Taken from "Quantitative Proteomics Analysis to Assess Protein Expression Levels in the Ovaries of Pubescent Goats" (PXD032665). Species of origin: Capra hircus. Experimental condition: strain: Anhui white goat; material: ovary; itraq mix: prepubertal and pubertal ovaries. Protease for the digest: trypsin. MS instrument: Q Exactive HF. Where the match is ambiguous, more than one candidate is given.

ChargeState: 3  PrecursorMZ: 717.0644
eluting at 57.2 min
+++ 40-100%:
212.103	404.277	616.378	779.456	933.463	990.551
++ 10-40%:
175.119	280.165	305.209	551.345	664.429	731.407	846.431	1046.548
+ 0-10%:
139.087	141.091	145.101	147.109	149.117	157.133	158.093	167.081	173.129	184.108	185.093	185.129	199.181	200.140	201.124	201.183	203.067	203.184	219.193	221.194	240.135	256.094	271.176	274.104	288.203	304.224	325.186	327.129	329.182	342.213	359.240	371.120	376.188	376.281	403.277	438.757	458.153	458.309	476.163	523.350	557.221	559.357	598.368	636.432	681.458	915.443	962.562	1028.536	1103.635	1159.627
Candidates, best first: {"(itraq8)-VFLDPNILSDDGTVALR": "very high, 99%"}
Modified residues: an iTRAQ 8-plex tag on the N-terminus
Calculated monoisotopic mass: 2148.1733 Da
Error: -0.9 ppm
Intensity explained: 86%
Bond coverage: 15 of 16
Ion assignments: y(1) +R 175.119; y(2) +L 288.203; y(3) +A 359.240; y(4) +V 458.309; y(5) +T 559.357; y(6) +G 616.378; y(7) +D 731.407; y(8) +D 846.431; y(9) +S 933.463; y(10) +L 1046.548; y(11) +I 1159.627; b(1) +(itraq8)-V 404.277; b(2) +F 551.345; b(3) +L 664.429; b(4) +D 779.456; b(6) +PN 990.551; b(7) +I 1103.635; y(1)-NH3 158.093; y(2)-NH3 271.176; y(3)-NH3 342.213; y(6)-H2O 598.368; y(9)-H2O 915.443; y(10)-H2O 1028.536; a(1) 376.281; a(2) 523.350; a(3) 636.432; a(6) 962.562; int AL-CO 157.133; int LS-CO 173.129; int PN-CO 184.108; int AL 185.129; int LS 201.124; int SD 203.067; int PN 212.103; int DGT-H2O 256.094; int DGT 274.104; int PNI 325.186; int DPN 327.129; int GTVA 329.182; int FLD 376.188